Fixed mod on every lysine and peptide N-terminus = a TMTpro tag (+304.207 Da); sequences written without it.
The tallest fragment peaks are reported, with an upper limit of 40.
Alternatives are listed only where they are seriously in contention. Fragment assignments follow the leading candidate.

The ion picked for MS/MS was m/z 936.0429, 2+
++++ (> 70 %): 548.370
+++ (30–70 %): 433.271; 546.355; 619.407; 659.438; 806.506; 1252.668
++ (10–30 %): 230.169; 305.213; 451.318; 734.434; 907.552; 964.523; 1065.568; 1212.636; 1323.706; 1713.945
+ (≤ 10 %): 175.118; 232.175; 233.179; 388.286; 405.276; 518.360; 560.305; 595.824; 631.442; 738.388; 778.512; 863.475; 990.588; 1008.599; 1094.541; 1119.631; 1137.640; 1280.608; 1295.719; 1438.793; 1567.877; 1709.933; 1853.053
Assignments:
- 451.318: y1
- 548.370: y2
- 619.407: y3
- 734.434: y4
- 863.475: y5
- 964.523: y6
- 1065.568: y7
- 1212.636: y8
- 1438.793: y10
- 433.271: b1
- 546.355: b2
- 659.438: b3
- 806.506: b4
- 907.552: b5
- 1008.599: b6
- 1137.640: b7
- 1252.668: b8
- 1323.706: b9
- 990.588: b6-H2O
- 1119.631: b7-H2O
- 405.276: a1
- 518.360: a2
- 631.442: a3
- 778.512: a4
- 1295.719: a9
- 305.213: intact tag
ID: QLLFTTEDAPK
Probability: 99%
Other possibilities: nothing close
Modified residues: only the fixed ones
Chemical formula: C73[13C]14H141N15[15N]4O25
Precursor mass error: +0.8 ppm
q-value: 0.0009
From protein: Sideroflexin-4 (Sfxn4, Q925N1)
Residues: 43-53
Species: Mus musculus
Neutral mass: 1870.071 Da
Residues whose order the peaks leave open: none

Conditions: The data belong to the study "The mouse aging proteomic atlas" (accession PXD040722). organism=Mus musculus. Recorded for this sample: strain: C57BL/6J; genotype: wild type; mixed in run: ages 6, 15, 24 and 30 months. The protease here was trypsin. The instrument in this experiment was Orbitrap Fusion Lumos.